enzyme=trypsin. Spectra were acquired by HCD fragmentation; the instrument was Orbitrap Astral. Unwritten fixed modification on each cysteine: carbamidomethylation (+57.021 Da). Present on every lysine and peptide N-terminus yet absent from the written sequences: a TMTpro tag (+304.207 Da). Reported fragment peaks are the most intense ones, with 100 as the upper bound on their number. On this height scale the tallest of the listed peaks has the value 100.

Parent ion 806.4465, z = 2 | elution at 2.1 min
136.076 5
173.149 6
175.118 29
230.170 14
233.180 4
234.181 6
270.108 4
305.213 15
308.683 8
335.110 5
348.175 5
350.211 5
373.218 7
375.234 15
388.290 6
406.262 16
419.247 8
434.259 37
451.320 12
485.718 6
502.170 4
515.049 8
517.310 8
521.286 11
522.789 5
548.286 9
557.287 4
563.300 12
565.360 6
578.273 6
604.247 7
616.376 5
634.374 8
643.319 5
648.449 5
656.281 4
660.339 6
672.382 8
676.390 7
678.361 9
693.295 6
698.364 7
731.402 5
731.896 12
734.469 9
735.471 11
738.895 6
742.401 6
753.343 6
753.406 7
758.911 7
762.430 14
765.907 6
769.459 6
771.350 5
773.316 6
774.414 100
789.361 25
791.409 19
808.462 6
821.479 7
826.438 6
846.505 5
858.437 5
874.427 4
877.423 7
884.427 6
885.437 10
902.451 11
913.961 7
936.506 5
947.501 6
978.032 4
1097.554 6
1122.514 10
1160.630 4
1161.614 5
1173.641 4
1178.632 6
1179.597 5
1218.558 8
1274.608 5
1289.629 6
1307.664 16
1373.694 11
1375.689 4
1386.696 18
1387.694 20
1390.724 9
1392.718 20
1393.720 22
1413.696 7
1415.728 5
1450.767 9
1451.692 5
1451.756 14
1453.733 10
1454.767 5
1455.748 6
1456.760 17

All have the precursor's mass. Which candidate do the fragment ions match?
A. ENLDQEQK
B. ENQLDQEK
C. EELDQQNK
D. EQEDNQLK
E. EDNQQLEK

EELDQQNK, candidate C.

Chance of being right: 0.98
Annotated peaks:
| m/z | ion |
|---|---|
| 451.320 | y1 |
| 565.360 | y2 |
| 821.479 | y4 |
| 936.506 | y5 |
| 1178.632 | y7 |
| 434.259 | b1 |
| 563.300 | b2 |
| 676.390 | b3 |
| 791.409 | b4 |
| 1160.630 | y7-H2O |
| 1161.614 | y7-NH3 |
| 902.451 | b5-NH3 |
| 406.262 | a1 |
| 305.213 | whole tag |